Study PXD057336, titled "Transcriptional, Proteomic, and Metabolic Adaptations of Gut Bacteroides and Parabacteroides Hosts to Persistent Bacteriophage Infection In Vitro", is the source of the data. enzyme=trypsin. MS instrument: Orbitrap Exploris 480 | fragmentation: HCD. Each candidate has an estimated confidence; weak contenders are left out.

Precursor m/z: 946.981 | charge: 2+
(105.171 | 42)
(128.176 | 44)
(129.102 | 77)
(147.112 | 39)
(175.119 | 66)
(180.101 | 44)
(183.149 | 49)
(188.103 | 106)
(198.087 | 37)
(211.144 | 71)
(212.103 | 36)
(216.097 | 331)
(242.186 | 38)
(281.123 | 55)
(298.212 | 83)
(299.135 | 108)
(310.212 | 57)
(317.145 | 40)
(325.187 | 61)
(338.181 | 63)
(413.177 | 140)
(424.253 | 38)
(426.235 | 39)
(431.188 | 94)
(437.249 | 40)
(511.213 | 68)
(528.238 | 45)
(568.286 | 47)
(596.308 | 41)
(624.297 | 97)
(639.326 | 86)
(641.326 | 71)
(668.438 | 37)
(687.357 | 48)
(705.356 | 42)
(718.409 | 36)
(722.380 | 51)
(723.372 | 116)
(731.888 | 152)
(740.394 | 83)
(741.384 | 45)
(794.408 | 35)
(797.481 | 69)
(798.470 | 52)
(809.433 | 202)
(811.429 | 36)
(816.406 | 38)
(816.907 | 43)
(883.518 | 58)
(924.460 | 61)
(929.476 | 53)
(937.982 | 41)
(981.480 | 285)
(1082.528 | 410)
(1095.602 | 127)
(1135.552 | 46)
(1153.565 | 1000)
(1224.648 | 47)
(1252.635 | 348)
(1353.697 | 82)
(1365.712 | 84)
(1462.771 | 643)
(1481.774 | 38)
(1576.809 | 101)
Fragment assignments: 175.119 y1; 338.181 y2; 437.249 y3; 568.286 y4; 639.326 y5; 809.433 y7; 924.460 y8; 981.480 y9; 1082.528 y10; 1153.565 y11; 1252.635 y12; 1365.712 y13; 1462.771 y14; 731.888 y14++; 1576.809 y15; 216.097 b2; 317.145 b3; 431.188 b4; 528.238 b5; 641.326 b6; 740.394 b7; 811.429 b8; 1135.552 y11-H2O; 198.087 b2-H2O; 299.135 b3-H2O; 413.177 b4-H2O; 511.213 b5-NH3; 624.297 b6-NH3; 722.380 b7-H2O; 723.372 b7-NH3; 794.408 b8-NH3; 188.103 a2; 937.982 parent-H2O++; 183.149 int. PL-CO; 211.144 int. PL; 212.103 int. NP; 310.212 int. PLV; 325.187 int. NPL; 424.253 int. NPLV; 426.235 int. TNPL
Sequence: NTTNPLVATGDGIAMVYR (0.99)
Monoisotopic mass: 1891.9462 Da
Share of listed intensity explained: 81%
Bond coverage: 15 of 17
Precursor neutral mass: 1891.947 Da
Order not fixed by the main ion series: N1-T2, G12-I13